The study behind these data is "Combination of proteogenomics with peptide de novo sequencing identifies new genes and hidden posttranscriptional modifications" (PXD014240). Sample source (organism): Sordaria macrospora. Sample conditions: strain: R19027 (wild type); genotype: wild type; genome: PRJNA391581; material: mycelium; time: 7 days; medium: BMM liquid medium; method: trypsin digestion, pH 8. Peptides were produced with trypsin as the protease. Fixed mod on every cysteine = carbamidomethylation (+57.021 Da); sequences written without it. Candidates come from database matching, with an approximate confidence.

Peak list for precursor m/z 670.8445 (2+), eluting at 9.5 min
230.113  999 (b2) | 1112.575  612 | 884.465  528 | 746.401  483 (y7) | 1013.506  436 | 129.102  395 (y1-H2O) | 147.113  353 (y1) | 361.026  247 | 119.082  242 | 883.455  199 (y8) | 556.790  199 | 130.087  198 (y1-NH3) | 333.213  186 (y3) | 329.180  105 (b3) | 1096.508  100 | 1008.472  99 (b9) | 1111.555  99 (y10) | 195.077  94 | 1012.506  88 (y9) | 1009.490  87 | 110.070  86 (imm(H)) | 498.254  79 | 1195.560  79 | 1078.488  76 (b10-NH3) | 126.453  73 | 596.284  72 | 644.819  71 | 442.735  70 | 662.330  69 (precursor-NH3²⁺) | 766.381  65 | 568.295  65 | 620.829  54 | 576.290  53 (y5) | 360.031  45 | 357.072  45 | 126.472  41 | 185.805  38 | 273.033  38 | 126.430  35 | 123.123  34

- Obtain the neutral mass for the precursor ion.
  Neutral mass: 1339.674 Da; formula: (m/z − 1.00728) × 2.

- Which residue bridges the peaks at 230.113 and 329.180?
  The difference is 99.067, which corresponds to valine (V), residue mass 99.068.

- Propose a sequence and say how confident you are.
  TQVEHGIQDSVK
ID confidence: confident

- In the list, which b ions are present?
  b2, b3 and b9.

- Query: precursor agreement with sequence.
  Error +0.9 ppm vs. calculated m/z 670.8439.

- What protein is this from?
  fumarate reductase (NADH) (SMACR_05782, A0A8S8ZKZ3), residues 55 to 66.